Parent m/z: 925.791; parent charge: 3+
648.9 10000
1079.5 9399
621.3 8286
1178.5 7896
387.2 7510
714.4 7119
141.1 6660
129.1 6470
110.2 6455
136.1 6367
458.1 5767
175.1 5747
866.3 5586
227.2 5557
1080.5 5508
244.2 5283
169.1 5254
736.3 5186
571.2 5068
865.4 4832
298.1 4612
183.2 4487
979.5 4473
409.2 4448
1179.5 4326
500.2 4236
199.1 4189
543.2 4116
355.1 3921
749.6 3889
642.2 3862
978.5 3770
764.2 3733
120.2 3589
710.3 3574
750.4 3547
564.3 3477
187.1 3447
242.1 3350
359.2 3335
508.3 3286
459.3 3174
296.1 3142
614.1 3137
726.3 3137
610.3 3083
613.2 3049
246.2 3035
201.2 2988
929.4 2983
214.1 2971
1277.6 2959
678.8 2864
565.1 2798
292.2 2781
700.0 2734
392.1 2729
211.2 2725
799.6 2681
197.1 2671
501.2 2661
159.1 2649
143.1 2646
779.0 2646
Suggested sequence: APEC(+57.02)IAFAGQHNMAVVTIEDLVAYR (confident)
Modifications: carbamidomethylation on C4; Monoisotopic mass: 2774.3520 Da; Intensity explained: 51%; Cleavages seen: 18 of 24; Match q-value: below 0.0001; Stretches of unproven order: A1-P2, F7-Q10, H11-N12, A23-Y24
Peaks accounted for: 110.2 is immonium H, 120.2 is immonium F, 136.1 is immonium Y, 141.1 is a2, 169.1 is b2, 175.1 is y1, 298.1 is b3, 392.1 is y3-NH3, 409.2 is y3, 458.1 is b4, 508.3 is y4, 571.2 is b5, 621.3 is y5, 642.2 is b6, 648.9 is b12++, 714.4 is b13++, 736.3 is y6, 799.6 is b15++, 865.4 is y7, 866.3 is y15++, 978.5 is y8, 1079.5 is y9, 1080.5 is y9 13C, 1178.5 is y10, 1179.5 is y10 13C, 1277.6 is y11

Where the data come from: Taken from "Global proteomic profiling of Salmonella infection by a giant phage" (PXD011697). The analysed material came from Salmonella phage SPN3US. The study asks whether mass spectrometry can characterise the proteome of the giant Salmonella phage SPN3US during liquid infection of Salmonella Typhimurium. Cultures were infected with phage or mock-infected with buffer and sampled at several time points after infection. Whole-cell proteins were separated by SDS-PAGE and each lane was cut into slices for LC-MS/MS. Cleavage enzyme: trypsin. Instrument for these spectra: Orbitrap Fusion Lumos. Low-resolution MS/MS; allow 0.5 m/z on fragment masses.